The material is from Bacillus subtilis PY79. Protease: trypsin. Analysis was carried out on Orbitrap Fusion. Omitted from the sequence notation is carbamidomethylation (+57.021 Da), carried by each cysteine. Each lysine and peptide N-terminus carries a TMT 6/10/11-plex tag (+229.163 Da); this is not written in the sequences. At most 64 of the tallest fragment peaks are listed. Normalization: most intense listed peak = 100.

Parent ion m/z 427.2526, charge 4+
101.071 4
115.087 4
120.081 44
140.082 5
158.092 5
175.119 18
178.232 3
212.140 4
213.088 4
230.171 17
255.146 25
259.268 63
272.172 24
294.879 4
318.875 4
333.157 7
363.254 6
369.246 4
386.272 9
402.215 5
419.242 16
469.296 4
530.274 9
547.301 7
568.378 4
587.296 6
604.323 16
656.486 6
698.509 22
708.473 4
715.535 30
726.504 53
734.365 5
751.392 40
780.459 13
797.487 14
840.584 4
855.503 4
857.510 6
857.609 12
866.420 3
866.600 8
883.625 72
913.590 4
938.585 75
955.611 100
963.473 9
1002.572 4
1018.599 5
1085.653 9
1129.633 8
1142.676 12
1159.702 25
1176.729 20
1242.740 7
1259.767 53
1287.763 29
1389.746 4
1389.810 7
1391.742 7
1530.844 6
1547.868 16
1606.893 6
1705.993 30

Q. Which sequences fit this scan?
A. RKPDFGQFPR (prob. 0.99)

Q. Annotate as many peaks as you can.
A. b4 at 955.611, b4-NH3 at 938.585, b2-NH3 at 726.504, a7 at 1259.767, F immonium at 120.081, y6 at 751.392, p at 1705.993, a2 at 715.535, b7 at 1287.763, b6 at 1159.702, y2-NH3 at 255.146, y2 at 272.172, y1 at 175.119, tag ion at 230.171, y5 at 604.323, y3 at 419.242, b6-NH3 at 1142.676, b1 at 386.272, y4-NH3 at 530.274, y8 at 963.473, b5-NH3 at 1085.653, y4 at 547.301, internal FGQ at 333.157, y5-NH3 at 587.296, y1-NH3 at 158.092, y3-NH3 at 402.215, y6-NH3 at 734.365, Q immonium at 101.071, internal PD at 213.088, b3 at 840.584, y7 at 866.420

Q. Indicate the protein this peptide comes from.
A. 1,4-dihydroxy-2-naphthoyl-CoA synthase (menB, P23966), residues 260 to 269.

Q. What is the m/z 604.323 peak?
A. The peak at m/z 604.323 is y5: the last 5 residues (GQFPR), charge 1+.

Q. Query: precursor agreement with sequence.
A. The calculated m/z is 427.2530, so the error is -1.0 ppm.